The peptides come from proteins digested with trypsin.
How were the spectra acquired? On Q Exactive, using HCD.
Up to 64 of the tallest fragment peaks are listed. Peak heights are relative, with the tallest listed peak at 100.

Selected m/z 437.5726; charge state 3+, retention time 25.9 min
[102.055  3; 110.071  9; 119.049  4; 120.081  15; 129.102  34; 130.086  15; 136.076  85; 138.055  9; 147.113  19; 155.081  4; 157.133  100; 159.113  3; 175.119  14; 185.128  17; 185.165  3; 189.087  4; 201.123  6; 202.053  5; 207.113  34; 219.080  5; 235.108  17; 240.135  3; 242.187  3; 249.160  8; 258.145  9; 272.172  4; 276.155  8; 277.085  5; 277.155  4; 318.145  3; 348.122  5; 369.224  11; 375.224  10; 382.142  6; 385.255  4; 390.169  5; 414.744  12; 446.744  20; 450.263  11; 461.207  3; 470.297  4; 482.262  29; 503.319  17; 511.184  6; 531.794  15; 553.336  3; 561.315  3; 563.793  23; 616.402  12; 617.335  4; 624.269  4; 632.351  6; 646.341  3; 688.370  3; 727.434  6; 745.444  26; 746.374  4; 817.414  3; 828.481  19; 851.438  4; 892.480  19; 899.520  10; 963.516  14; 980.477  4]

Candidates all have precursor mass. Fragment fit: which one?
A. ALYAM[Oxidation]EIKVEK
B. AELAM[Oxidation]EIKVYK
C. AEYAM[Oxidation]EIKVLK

Chosen: A (ALYAM[Oxidation]EIKVEK). The number of matched b and y ions is 12 for A, 1 for B and 1 for C.

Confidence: confident, 99%
What each peak is: immonium E = 102.055, y1-H2O = 129.102, y1-NH3 = 130.086, immonium Y = 136.076, y1 = 147.113, a2 = 157.133, b2 = 185.128, int. YA-CO = 207.113, int. AM[Oxidation] = 219.080, int. YA = 235.108, int. IK = 242.187, int. LY-CO = 249.160, y2-H2O = 258.145, y2 = 276.155, int. M[Oxidation]E = 277.085, int. LY = 277.155, int. AM[Oxidation]E = 348.122, y3 = 375.224, int. YAM[Oxidation] = 382.142, int. M[Oxidation]EI = 390.169, y7-CH4SO++ = 414.744, y7++ = 446.744, y8-CH4SO++ = 450.263, int. AM[Oxidation]EI = 461.207, int. EIKV = 470.297, y8++ = 482.262, y4 = 503.319, int. YAM[Oxidation]E = 511.184, y9-CH4SO++ = 531.794, y9++ = 563.793, y5 = 616.402, y6-H2O = 727.434, y6 = 745.444, y7-CH4SO = 828.481, y7 = 892.480, y8-CH4SO = 899.520, y8 = 963.516